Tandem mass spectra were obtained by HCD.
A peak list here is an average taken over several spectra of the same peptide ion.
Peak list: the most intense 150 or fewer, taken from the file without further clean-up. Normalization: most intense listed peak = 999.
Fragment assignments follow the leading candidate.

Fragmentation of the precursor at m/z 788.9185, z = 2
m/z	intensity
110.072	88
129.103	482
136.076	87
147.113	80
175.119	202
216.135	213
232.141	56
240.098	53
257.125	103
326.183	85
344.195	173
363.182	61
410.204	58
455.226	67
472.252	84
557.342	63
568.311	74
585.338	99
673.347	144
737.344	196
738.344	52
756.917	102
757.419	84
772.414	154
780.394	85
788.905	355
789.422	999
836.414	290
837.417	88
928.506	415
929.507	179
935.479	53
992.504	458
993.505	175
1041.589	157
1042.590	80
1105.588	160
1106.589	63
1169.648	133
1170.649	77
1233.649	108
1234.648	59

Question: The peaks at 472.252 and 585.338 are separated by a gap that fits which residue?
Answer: The distance between the peaks is 113.086, which fits the residue mass of leucine or isoleucine (L/I), 113.084.

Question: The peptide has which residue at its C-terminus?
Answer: R, that is, arginine.

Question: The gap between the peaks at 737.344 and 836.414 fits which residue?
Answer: The step is 99.070; valine (V) has residue mass 99.068 and matches it.

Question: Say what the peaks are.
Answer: 175.119 = y1; 216.135 = b2; 232.141 = y2; 257.125 = internal QQ; 326.183 = b3-H2O; 344.195 = b3; 363.182 = y3; 455.226 = b4-NH3; 472.252 = b4; 557.342 = a5; 568.311 = b5-NH3; 585.338 = b5; 673.347 = b13²⁺; 737.344 = y7; 738.344 = y7 iso1; 756.917 = precursor-CH4SO²⁺; 757.419 = precursor-CH4SO²⁺ iso1; 772.414 = y8-CH4SO; 836.414 = y8; 837.417 = y8 iso1; 928.506 = y10-CH4SO; 929.507 = y10-CH4SO iso1; 935.479 = y9; 992.504 = y10; 993.505 = y10 iso1; 1041.589 = y11-CH4SO; 1042.590 = y11-CH4SO iso1; 1105.588 = y11; 1106.589 = y11 iso1; 1169.648 = y12-CH4SO; 1170.649 = y12-CH4SO iso1; 1233.649 = y12; 1234.648 = y12 iso1

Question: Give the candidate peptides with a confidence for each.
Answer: {"SKQQIGVVGM[+15.9949]AVMGR": "90%", "SKQQIGVVGMAVM[+15.9949]GR": "5%"}

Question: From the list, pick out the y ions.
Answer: y1, y2, y3, y7, y8, y9, y10, y11 and y12.

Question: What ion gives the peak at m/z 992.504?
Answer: It is y10 at m/z 992.504: the last 10 residues (GVVGMAVMGR), charge 1+.

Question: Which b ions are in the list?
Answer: b2, b3, b4, b5 and b13.

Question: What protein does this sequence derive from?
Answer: 6-phosphogluconate dehydrogenase, decarboxylating (gnd, P00350), residues 2 to 16.